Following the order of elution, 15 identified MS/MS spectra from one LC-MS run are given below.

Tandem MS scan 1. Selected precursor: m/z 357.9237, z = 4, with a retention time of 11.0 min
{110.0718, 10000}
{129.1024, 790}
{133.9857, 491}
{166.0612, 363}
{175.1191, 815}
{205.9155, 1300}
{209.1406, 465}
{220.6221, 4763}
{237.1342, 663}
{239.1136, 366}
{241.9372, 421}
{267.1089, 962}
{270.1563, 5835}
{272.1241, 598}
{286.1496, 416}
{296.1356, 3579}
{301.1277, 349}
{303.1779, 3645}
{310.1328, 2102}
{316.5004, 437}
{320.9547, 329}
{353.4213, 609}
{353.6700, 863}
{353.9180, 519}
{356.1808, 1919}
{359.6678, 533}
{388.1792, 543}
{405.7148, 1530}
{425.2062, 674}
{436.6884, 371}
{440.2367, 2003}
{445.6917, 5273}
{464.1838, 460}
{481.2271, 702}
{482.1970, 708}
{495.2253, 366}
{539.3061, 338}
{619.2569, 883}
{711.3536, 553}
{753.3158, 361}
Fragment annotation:
110.0718: Imm-H
270.1563: y4^2
445.6917: b8^2
220.6221: y3^2
303.1779: y2
310.1328: b5^2
440.2367: y3
356.1808: y6^2
405.7148: y7^2
267.1089: b2
619.2569: b5
353.6700: p-17^4
175.1191: y1
482.1970: b4
237.1342: int(HV)
353.4213: p-18^4
272.1241: int(VGD)
711.3536: y6
388.1792: b7^2
359.6678: b6^2
353.9180: p-17^4 M+1
209.1406: int(HV-28)
316.5004: y8^3
286.1496: y2-17
436.6884: b8-18^2
239.1136: a2
495.2253: b9^2
301.1277: b5-18^2
539.3061: y4
Candidate sequences: {"HEQSHVGDVHQR": "99%"}
Formula: C58H89N23O20
Bond coverage: 9 of 11
Protein: Nuclear pore protein (WBGene00304411, A0A8R1V4D7)
Location: 344-355
Taxon: Pristionchus pacificus
Observed mass: 1427.666 Da

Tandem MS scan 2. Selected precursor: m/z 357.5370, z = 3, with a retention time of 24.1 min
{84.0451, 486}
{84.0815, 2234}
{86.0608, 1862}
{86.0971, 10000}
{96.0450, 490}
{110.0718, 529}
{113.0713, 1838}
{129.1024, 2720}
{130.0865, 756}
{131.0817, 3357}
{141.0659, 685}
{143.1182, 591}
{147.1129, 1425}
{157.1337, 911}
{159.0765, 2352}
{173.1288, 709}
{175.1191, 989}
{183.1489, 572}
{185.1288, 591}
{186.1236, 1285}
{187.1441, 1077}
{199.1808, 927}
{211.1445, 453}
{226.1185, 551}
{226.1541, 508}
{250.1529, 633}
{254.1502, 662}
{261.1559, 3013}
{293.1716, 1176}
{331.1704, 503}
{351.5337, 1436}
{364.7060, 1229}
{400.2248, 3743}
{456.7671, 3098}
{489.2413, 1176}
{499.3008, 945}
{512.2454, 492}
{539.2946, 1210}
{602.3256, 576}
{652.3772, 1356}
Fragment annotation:
86.0971: Imm-L/I
400.2248: y7^2
131.0817: y2^2
456.7671: y8^2
261.1559: y2
129.1024: y1-18
159.0765: b2
84.0815: Imm-K-17
351.5337: p-18^3
147.1129: y1
364.7060: y6^2
157.1337: int(LA-28)
130.0865: y1-17
141.0659: b2-18
254.1502: b3-18
185.1288: int(LA)
Candidate sequences: {"GTLAVRPDNK": "99%"}
Formula: C45H79N15O15
Bond coverage: 5 of 9
Protein: NADH-cytochrome b5 reductase (WBGene00101326, A0A2A6CG10)
Location: 185-194
Taxon: Pristionchus pacificus
Observed mass: 1069.589 Da

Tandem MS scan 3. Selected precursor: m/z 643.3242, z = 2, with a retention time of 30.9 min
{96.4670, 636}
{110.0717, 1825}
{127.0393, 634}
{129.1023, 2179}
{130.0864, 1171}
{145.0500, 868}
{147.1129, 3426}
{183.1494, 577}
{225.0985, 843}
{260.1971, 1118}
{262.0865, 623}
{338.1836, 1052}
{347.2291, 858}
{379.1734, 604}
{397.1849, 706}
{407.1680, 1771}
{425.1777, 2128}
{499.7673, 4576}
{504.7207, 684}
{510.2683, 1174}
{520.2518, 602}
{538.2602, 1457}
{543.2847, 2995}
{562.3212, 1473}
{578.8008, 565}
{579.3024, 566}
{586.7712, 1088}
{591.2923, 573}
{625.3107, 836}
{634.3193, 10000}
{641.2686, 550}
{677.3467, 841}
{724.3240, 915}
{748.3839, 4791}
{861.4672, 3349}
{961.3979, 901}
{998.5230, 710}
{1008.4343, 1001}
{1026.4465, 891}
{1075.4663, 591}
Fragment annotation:
634.3193: p-18^2
748.3839: y7
499.7673: y9^2
147.1129: y1
861.4672: y8
543.2847: y10^2
129.1023: y1-18
425.1777: b4
110.0717: Imm-H
407.1680: b4-18
562.3212: y5
538.2602: b5
510.2683: a5
130.0864: y1-17
260.1971: y2
338.1836: int(SHL)
1008.4343: b10-18
724.3240: b7
1026.4465: b10
347.2291: y3
225.0985: int(SH)
677.3467: y6
998.5230: y9
397.1849: a4
504.7207: b10-18^2
520.2518: b5-18
591.2923: b6-18
579.3024: y11^2 M+1
578.8008: y11^2
Candidate sequences: {"EASHLADTNSLK": "99%"}
Formula: C53H88N16O21
Bond coverage: 10 of 11
Protein: Uncharacterized protein (WBGene00098950, A0A2A6C017)
Location: 637-648
Taxon: Pristionchus pacificus
Observed mass: 1284.634 Da

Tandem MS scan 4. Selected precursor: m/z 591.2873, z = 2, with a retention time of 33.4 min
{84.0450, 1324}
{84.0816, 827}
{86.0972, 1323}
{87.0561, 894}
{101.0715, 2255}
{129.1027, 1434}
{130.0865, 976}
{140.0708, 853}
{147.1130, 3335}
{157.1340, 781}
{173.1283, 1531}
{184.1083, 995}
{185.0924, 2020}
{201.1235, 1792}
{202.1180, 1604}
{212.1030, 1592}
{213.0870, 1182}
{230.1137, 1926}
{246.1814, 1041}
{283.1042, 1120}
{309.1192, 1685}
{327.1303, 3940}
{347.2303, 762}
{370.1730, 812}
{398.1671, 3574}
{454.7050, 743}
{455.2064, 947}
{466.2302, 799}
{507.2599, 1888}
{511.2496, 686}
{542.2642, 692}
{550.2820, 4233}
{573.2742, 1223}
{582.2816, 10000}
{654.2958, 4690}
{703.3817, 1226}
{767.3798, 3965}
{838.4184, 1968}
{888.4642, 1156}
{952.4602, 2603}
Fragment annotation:
582.2816: p-18^2
654.2958: y5
767.3798: y6
327.1303: b3-17
398.1671: b4-17
147.1130: y1
952.4602: y8
101.0715: a1
838.4184: y7
230.1137: b2
507.2599: y4
201.1235: int(TV)
202.1180: a2
212.1030: b2-18
173.1283: int(TV-28)
129.1027: y1-18
84.0450: Imm-Q-17
86.0972: Imm-L/I
703.3817: y6-64
213.0870: b2-17
888.4642: y8-64
246.1814: y2
130.0865: y1-17
87.0561: Imm-N
84.0816: Imm-K-17
347.2303: y3
511.2496: b5-17
Candidate sequences: {"QTNALM(ox)C(cam)TVK": "99%"}
Formula: C47H84N14O17S2
Bond coverage: 8 of 9
Protein: Uncharacterized protein (WBGene00104946, A0A8R1YFW3)
Location: 3095-3104
Taxon: Pristionchus pacificus
Observed mass: 1180.560 Da

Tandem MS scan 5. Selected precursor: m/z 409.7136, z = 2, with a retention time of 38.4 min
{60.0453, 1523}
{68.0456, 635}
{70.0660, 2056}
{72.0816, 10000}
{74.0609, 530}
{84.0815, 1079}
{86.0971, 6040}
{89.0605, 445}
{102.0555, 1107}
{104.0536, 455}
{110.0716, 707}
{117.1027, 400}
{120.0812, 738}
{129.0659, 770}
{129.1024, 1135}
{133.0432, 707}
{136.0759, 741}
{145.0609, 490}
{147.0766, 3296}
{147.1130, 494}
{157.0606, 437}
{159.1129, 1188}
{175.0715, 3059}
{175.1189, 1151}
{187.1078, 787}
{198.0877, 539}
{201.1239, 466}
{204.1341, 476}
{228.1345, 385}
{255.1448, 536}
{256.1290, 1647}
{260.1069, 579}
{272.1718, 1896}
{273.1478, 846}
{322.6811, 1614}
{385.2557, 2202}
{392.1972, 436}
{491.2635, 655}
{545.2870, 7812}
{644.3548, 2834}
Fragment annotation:
72.0816: Imm-V
545.2870: y4
86.0971: Imm-L/I
147.0766: a2
175.0715: b2
644.3548: y5
385.2557: y3
70.0660: Imm-P
272.1718: y2
256.1290: b3-18
322.6811: y5^2
60.0453: a1
159.1129: int(SV-28)
175.1189: y1
273.1478: y4^2
187.1078: int(SV)
133.0432: Imm-C(cam)
260.1069: int(VC(cam))
255.1448: y2-17
157.0606: b2-18
Candidate sequences: {"SSVC(cam)LPR": "99%"}
Formula: C33H59N11O11S
Bond coverage: 5 of 6
Protein: Tag-18 (WBGene00097050, A0A2A6BDI6)
Location: 12-18
Taxon: Pristionchus pacificus
Observed mass: 817.413 Da

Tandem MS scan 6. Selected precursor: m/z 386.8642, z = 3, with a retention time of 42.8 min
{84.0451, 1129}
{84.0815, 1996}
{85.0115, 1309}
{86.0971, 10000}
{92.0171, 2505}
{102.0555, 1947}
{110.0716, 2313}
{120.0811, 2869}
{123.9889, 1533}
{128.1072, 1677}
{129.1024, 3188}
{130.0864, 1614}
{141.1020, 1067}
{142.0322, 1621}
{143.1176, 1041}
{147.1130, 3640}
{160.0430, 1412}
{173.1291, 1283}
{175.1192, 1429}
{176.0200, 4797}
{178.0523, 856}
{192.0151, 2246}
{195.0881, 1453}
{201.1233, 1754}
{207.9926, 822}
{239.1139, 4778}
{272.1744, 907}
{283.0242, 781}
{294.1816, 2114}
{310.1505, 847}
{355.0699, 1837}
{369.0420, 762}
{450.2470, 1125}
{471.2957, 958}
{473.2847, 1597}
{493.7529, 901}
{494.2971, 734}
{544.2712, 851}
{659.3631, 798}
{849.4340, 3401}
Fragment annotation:
86.0971: Imm-L/I
147.1130: y1
849.4340: y7
129.1024: y1-18
120.0811: Imm-F
110.0716: Imm-H
294.1816: y2
84.0815: Imm-K-17
102.0555: Imm-E
130.0864: y1-17
84.0451: Imm-E-18
493.7529: y8^2
544.2712: y9^2
310.1505: b3
494.2971: y4
Candidate sequences: {"ATHPEESLFK": "99%"}
Formula: C52H79N13O17
Bond coverage: 6 of 9
Protein: Calcium-transporting ATPase (WBGene00117058, A0A2A6CMP4)
Location: 510-519
Taxon: Pristionchus pacificus
Observed mass: 1157.571 Da

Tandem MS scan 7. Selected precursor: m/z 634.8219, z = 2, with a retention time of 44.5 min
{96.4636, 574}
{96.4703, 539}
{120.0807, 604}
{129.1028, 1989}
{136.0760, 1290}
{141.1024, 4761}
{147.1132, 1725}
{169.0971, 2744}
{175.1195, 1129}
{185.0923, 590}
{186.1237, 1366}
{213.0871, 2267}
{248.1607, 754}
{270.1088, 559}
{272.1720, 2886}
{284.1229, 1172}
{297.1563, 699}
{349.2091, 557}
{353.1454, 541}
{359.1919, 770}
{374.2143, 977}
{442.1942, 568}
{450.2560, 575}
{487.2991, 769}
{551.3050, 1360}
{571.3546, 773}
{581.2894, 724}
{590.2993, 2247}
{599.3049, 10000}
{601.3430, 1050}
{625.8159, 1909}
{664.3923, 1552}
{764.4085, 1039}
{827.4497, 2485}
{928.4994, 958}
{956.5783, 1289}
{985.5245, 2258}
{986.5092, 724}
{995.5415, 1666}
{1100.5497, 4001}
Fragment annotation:
599.3049: y11^2
141.1024: a2
1100.5497: y10
169.0971: b2
827.4497: y7
213.0871: int(PD)
985.5245: y9
590.2993: y11-18^2
129.1028: y1-18
625.8159: p-18^2
147.1132: y1
664.3923: y6
551.3050: y5
136.0760: Imm-Y
284.1229: b3
928.4994: y8
248.1607: y2
185.0923: int(PD-28)
450.2560: y4
442.1942: b5
270.1088: int(PDG)
349.2091: y3
Candidate sequences: {"APDGTYLTTTTK": "99%"}
Formula: C55H89N13O21
Bond coverage: 11 of 11
Protein: MARVEL domain-containing protein (WBGene00278540, A0A2A6CIF0)
Location: 10-21
Taxon: Pristionchus pacificus
Observed mass: 1267.629 Da

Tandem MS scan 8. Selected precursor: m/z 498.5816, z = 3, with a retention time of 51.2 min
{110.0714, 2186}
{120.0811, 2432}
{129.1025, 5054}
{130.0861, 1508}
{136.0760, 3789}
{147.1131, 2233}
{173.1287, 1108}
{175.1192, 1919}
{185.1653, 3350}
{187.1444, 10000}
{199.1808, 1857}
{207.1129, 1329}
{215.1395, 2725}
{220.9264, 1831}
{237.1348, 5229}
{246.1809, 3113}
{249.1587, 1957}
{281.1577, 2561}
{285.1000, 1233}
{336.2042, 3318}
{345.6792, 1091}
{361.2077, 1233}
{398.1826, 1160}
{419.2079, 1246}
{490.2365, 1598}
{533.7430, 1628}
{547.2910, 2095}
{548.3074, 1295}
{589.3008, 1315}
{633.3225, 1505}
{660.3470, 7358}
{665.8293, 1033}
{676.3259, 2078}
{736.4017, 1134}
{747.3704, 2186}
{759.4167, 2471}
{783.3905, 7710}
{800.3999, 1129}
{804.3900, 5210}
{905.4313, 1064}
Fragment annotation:
804.3900: y7
129.1025: y1-18
246.1809: y2
147.1131: y1
747.3704: b7
547.2910: y4
676.3259: y5
490.2365: b4
130.0861: y1-17
589.3008: b5
361.2077: y3
800.3999: b8-18
345.6792: b6^2
905.4313: y8
Candidate sequences: {"VKDM(ox)VTGAEWDVK": "99%"}
Formula: C65H104N16O22S
Bond coverage: 9 of 12
Protein: Glycerol-3-phosphate dehydrogenase (WBGene00283808, A0A8R1V394)
Location: 268-280
Taxon: Pristionchus pacificus
Observed mass: 1492.723 Da

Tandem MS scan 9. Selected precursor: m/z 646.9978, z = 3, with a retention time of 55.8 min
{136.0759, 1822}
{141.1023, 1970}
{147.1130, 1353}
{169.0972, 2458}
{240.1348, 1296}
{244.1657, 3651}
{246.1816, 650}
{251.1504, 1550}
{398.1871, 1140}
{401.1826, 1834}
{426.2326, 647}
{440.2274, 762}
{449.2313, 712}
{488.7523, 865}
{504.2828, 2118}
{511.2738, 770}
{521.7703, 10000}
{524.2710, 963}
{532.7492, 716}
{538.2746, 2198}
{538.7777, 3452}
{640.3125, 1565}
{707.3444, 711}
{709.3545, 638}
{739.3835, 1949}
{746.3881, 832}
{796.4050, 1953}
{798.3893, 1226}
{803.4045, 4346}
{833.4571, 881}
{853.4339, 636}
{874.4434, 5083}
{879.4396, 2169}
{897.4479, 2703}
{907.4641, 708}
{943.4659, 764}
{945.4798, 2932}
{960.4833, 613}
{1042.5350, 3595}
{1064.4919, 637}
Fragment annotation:
521.7703: y10^2
874.4434: y8
803.4045: y7
244.1657: y2
1042.5350: y10
945.4798: y9
897.4479: b8
169.0972: int(PA)
879.4396: b8-18
504.2828: y4
141.1023: int(PA-28)
796.4050: b7
739.3835: b6
136.0759: Imm-Y
640.3125: b5
251.1504: b2
147.1130: y1
240.1348: int(PAA)
398.1871: b3
524.2710: b10-18^2
833.4571: b8-64
488.7523: b9-18^2
746.3881: y6
511.2738: b4
440.2274: b8-18^2
449.2313: b8^2
709.3545: b14-18^2
Candidate sequences: {"LHM(ox)IEVGTPAAGNQPYPK": "99%"}
Formula: C86H135N23O26S
Bond coverage: 14 of 17
Protein: Clathrin heavy chain (WBGene00272192, A0A2A6BAN3)
Location: 226-243
Taxon: Pristionchus pacificus
Observed mass: 1937.972 Da

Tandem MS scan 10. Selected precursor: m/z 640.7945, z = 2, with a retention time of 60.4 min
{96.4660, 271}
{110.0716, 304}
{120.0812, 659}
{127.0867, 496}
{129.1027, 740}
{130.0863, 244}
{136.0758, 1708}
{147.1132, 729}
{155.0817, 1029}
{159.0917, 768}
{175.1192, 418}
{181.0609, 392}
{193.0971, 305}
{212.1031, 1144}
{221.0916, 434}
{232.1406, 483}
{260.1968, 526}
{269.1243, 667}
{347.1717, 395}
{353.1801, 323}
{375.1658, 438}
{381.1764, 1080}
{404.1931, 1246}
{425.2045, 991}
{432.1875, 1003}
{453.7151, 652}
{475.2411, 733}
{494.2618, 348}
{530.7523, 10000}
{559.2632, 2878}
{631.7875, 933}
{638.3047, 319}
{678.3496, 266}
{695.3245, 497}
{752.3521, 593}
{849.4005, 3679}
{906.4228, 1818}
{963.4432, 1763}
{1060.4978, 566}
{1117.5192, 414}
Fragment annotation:
530.7523: y11^2
849.4005: y8
559.2632: y12^2
906.4228: y9
963.4432: y10
136.0758: Imm-Y
404.1931: a5
212.1031: int(GPG)
155.0817: int(GP)
432.1875: b5
425.2045: y8^2
631.7875: p-18^2
159.0917: Imm-W
475.2411: y4
269.1243: int(GPGG)
453.7151: y9^2
752.3521: y7
1060.4978: y11
695.3245: y6
127.0867: int(GP-28)
232.1406: y2
375.1658: b4
221.0916: b2
175.1192: y1
1117.5192: y12
347.1717: a4
638.3047: y5
193.0971: a2
Candidate sequences: {"YGPGGPGGYGWGR": "99%"}
Formula: C59H77N17O16
Bond coverage: 11 of 12
Protein: Uncharacterized protein (WBGene00114088, A0A2A6CFH9)
Location: 188-200
Taxon: Pristionchus pacificus
Observed mass: 1279.574 Da

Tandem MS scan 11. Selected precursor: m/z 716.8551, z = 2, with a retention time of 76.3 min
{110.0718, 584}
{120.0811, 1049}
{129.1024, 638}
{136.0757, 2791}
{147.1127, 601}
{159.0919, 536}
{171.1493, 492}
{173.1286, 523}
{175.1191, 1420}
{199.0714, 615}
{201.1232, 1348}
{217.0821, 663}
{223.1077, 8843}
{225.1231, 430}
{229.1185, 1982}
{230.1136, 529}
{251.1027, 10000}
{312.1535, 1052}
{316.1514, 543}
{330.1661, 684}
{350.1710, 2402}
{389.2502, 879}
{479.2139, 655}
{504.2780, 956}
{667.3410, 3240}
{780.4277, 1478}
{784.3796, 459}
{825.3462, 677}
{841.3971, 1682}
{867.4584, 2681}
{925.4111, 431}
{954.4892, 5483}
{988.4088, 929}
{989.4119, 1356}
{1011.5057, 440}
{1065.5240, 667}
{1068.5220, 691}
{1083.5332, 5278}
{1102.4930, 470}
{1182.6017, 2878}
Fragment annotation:
251.1027: b2
223.1077: a2
954.4892: y8
1083.5332: y9
667.3410: y5
1182.6017: y10
136.0757: Imm-Y
867.4584: y7
350.1710: b3
229.1185: int(VE)
780.4277: y6
175.1191: y1
201.1232: int(SI)
312.1535: int(DTI-18)
504.2780: y4
389.2502: y3
330.1661: int(DTI)
1065.5240: y9-18
217.0821: int(ES)
479.2139: b4
199.0714: int(ES-18)
316.1514: int(VES)
173.1286: int(SI-28)
Candidate sequences: {"SYVESSIYDTIR": "99%"}
Formula: C63H97N15O23
Bond coverage: 9 of 11
Protein: Tetraspanin (WBGene00278513, A0A2A6BXP8)
Location: 109-120
Taxon: Pristionchus pacificus
Observed mass: 1431.696 Da

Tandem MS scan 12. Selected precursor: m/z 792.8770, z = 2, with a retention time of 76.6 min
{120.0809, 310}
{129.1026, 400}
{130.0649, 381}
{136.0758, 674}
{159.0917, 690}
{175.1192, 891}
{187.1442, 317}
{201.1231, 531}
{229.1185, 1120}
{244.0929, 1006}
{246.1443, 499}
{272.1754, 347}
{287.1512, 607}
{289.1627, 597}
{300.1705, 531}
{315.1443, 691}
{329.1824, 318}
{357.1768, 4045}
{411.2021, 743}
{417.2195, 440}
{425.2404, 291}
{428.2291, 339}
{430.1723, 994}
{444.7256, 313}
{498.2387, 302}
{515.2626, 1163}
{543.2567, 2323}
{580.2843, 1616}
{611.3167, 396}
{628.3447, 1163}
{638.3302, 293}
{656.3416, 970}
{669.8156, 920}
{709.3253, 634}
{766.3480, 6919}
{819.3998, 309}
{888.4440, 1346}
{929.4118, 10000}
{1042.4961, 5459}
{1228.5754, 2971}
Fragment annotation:
929.4118: y7
766.3480: y6
1042.4961: y8
357.1768: b3
1228.5754: y9
543.2567: b4
580.2843: y4
515.2626: a4
628.3447: a5
229.1185: b2
244.0929: int(DQ)
430.1723: int(DQW)
656.3416: b5
669.8156: y10-18^2
175.1192: y1
315.1443: int(QW)
159.0917: Imm-W
136.0758: Imm-Y
709.3253: y5
287.1512: int(QW-28)
289.1627: y2
201.1231: a2
300.1705: int(WL)
417.2195: y3
272.1754: int(WL-28)
428.2291: int(QWL)
329.1824: a3
819.3998: b6
638.3302: b5-18
Candidate sequences: {"LDQWLYGEYQNR": "99%"}
Formula: C72H101N19O22
Bond coverage: 10 of 11
Protein: ATP synthase subunit b (WBGene00089743, A0A454Y653)
Location: 179-190
Taxon: Pristionchus pacificus
Observed mass: 1583.739 Da

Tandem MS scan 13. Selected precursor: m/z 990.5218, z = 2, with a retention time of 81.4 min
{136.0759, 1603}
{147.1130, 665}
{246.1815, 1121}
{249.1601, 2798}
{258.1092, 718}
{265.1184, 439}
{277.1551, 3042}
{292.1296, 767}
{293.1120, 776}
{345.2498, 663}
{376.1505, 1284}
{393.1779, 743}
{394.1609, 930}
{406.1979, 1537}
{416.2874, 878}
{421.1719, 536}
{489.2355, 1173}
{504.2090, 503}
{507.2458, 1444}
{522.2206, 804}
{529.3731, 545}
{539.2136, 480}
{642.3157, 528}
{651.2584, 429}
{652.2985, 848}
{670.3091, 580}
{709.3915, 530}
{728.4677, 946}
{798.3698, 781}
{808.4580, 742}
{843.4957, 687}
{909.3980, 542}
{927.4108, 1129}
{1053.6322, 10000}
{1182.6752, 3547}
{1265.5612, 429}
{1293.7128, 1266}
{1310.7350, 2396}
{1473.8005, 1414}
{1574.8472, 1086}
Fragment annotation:
1053.6322: y10
1182.6752: y11
277.1551: b2
249.1601: a2
1310.7350: y12
136.0759: Imm-Y
406.1979: b3
507.2458: b4
1473.8005: y13
376.1505: int(YET-18)
1293.7128: y12-17
489.2355: b4-18
927.4108: b7
246.1815: y2
1574.8472: y14
728.4677: y7
394.1609: int(YET)
416.2874: y4
652.2985: b5-18
522.2206: int(ETYQ)
798.3698: b6
293.1120: int(YE)
292.1296: int(YQ)
393.1779: int(TYQ)
258.1092: int(QE)
843.4957: y8
147.1130: y1
345.2498: y3
670.3091: b5
529.3731: y5
909.3980: b7-18
421.1719: int(YQE)
642.3157: a5
265.1184: int(TY)
Candidate sequences: {"IYETYQEPIDAQLAVVK": "99%"}
Formula: C91H142N20O29
Bond coverage: 13 of 16
Protein: Reticulon-like protein (WBGene00103713, A0A2A6CRC2)
Location: 796-812
Taxon: Pristionchus pacificus
Observed mass: 1979.029 Da

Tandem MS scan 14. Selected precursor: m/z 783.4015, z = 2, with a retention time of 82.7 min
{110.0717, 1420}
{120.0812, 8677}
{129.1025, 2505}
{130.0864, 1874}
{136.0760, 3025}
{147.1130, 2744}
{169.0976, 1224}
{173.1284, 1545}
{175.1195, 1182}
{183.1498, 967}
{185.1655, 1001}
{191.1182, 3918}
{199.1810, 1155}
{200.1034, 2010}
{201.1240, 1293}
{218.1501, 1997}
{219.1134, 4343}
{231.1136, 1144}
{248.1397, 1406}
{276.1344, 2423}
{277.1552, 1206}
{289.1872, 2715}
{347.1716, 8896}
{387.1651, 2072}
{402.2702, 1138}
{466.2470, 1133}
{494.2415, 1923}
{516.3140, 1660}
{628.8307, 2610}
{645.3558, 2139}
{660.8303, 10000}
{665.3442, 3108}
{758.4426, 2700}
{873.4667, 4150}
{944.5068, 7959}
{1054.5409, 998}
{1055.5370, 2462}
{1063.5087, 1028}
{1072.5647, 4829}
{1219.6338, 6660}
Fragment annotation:
347.1716: b3
120.0812: Imm-F
944.5068: y9
1219.6338: y11
1072.5647: y10
219.1134: b2
873.4667: y8
191.1182: a2
665.3442: y12-18^2
147.1130: y1
289.1872: y3
758.4426: y7
129.1025: y1-18
1055.5370: y10-17
276.1344: int(QF)
645.3558: y6
200.1034: int(AQ)
218.1501: y2
494.2415: b4
130.0864: y1-17
516.3140: y5
248.1397: int(QF-28)
201.1240: y2-17
402.2702: y4
466.2470: a4
Candidate sequences: {"FAQFQADLENLAAK": "99%"}
Formula: C71H108N18O22
Bond coverage: 12 of 13
Protein: VWA domain-containing protein (WBGene00117461, A0A2A6CH16)
Location: 444-457
Taxon: Pristionchus pacificus
Observed mass: 1564.788 Da

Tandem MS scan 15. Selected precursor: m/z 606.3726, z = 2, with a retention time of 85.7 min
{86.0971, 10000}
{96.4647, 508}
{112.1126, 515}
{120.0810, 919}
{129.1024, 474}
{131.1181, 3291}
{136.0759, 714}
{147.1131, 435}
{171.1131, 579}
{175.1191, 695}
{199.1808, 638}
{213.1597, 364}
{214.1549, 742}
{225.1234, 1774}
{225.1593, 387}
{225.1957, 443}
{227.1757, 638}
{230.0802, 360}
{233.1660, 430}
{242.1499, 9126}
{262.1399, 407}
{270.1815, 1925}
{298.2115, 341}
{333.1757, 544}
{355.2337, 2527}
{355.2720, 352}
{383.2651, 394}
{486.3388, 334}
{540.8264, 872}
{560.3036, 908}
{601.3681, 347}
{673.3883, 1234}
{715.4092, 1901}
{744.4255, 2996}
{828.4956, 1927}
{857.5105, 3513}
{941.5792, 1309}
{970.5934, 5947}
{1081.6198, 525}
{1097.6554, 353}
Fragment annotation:
86.0971: Imm-L/I
242.1499: b2
970.5934: y9
857.5105: y8
744.4255: y7
355.2337: b3
225.1234: b2-17
673.3883: y6
560.3036: y5
540.8264: y10-18^2
214.1549: a2
199.1808: int(LL-28)
227.1757: int(LL)
333.1757: y3
1081.6198: y10-17
129.1024: y1-18
147.1131: y1
262.1399: y2
298.2115: int(LLA)
Candidate sequences: {"LQLLALNLADK": "99%"}
Formula: C55H98N14O16
Bond coverage: 8 of 10
Protein: Eukaryotic translation initiation factor 3 subunit C (WBGene00101969, A0A2A6C518)
Location: 824-834
Taxon: Pristionchus pacificus
Observed mass: 1210.731 Da

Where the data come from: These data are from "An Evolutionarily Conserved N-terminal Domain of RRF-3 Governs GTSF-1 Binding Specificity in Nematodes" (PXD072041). Species listed for the study: Caenorhabditis briggsae and Pristionchus pacificus. Conditions of this sample: material: whole animals (gravid adults); genotype: wild type; treatment: IgG control (rabbit IgG); time: adult; extract: immunoprecipitation. The proteins had been digested by trypsin. Note that the data were acquired on Q Exactive Plus with HCD fragmentation.